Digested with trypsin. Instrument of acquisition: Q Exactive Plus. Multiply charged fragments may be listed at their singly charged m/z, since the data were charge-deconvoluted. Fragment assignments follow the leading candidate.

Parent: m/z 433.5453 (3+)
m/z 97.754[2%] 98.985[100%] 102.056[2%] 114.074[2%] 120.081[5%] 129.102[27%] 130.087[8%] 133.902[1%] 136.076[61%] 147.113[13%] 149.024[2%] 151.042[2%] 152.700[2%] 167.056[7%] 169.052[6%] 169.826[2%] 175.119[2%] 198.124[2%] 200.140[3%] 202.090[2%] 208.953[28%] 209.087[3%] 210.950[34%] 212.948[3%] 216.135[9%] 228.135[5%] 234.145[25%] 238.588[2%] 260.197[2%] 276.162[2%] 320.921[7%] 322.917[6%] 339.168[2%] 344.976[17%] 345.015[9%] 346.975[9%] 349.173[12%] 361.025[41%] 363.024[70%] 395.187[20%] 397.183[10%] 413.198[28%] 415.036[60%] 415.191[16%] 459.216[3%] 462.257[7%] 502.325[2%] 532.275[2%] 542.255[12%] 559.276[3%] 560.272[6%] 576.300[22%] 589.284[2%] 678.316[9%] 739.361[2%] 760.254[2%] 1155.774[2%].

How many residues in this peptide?
It has 11 residues.

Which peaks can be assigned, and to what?
102.06 -> E immonium, 129.10 -> y1-H2O, 130.09 -> y1-NH3, 136.08 -> Y immonium, 147.11 -> y1, 198.12 -> b2-H2O, 216.14 -> b2, 234.15 -> y2, 349.17 -> y3, 459.22 -> b4, 462.26 -> y4, 532.28 -> a5, 542.26 -> y9^2+, 559.28 -> y5-NH3, 560.27 -> b5, 576.30 -> y5, 739.36 -> y6

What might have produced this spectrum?
SKENTYNLDSK
How sure: very strong

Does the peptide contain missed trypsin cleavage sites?
The count is 1, after K2.

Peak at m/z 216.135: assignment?
The ion b2 gives the peak at m/z 216.135; it corresponds to the first 2 residues (SK), charge 1+.